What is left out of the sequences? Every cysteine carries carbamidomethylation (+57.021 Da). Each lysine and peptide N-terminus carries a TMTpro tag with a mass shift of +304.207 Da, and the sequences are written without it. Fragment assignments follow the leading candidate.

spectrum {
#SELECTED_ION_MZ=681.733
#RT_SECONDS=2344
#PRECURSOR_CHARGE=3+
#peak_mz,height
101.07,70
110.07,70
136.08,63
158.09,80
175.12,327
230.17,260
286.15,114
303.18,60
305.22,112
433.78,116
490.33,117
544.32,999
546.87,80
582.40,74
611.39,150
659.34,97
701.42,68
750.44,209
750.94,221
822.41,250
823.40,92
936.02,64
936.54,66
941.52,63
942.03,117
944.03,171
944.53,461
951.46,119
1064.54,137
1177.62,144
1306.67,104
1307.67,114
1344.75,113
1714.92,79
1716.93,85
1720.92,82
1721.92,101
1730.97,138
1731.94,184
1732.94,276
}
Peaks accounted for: 544.32 [y4], 175.12 [y1], 822.41 [y6], 750.94 [b7^2 13C], 750.44 [b7^2], 611.39 [b5^2], 1177.62 [y9], 1064.54 [y8], 951.46 [y7], 490.33 [b3^2], 433.78 [b2^2], 286.15 [y2-NH3], 1307.67 [y10 13C], 305.22 [whole tag], 1306.67 [y10], 659.34 [y5], 158.09 [y1-NH3], 546.87 [b4^2], 101.07 [immonium Q], 136.08 [immonium Y], 303.18 [y2]
Putative IDs:
1) KELLEYDLQQR: confident
Calculated mass: 2042.1657 Da
Matched intensity: 59%
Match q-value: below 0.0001
Organism: Mus musculus
Neutral mass: 2042.177 Da
Residues whose order the peaks leave open: L8-Q9

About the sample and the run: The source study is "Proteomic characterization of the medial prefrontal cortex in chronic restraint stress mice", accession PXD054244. The sample was taken from Mus musculus. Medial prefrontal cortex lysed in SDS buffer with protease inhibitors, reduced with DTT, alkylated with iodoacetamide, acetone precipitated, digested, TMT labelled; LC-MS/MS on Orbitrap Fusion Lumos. Recorded for this sample: material: medial prefrontal cortex. Proteins were subjected to digestion with trypsin. Measured on Orbitrap Fusion Lumos.